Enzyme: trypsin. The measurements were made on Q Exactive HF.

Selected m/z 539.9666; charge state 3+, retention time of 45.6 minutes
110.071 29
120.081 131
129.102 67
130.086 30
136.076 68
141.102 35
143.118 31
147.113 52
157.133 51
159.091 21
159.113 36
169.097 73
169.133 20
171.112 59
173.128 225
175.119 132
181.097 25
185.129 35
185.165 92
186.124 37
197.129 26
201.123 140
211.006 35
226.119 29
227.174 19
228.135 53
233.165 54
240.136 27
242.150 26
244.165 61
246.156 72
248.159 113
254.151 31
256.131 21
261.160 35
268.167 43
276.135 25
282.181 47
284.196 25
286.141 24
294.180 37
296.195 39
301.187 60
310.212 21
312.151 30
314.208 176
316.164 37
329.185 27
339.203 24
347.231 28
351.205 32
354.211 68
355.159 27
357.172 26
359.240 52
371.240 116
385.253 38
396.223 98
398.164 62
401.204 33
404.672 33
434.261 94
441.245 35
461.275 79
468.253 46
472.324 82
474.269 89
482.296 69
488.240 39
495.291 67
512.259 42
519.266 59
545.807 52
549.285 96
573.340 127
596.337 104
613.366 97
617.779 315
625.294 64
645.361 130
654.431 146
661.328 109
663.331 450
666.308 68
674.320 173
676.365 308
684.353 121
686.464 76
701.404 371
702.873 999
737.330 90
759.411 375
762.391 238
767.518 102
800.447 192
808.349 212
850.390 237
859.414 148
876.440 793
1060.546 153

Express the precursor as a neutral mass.
1616.878 Da, calculated as (m/z − 1.00728) × 3.

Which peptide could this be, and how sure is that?
1. SLLFPAINVNDSVTK (prob. 0.99)

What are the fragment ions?
y1 at 147.113, y2 at 248.159, y3 at 347.231, y4 at 434.261, y5 at 549.285, y6 at 663.331, y7 at 762.391, y8 at 876.440, y10 at 1060.546, b2 at 201.123, b3 at 314.208, b4 at 461.275, y1-H2O at 129.102, y1-NH3 at 130.086, y8-NH3 at 859.414, b3-H2O at 296.195, a2 at 173.128, int PAI at 282.181, int FPA at 316.164, int PAIN at 396.223, int INVN at 441.245, int PAINV at 495.291, F immonium at 120.081

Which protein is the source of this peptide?
Adenosylhomocysteinase (PPAR00522_LOCUS1099, A0A7S0UR49, Polytomella parva), residues 221 to 235.

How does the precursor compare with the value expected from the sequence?
+0.4 ppm, based on a calculated m/z of 539.9664.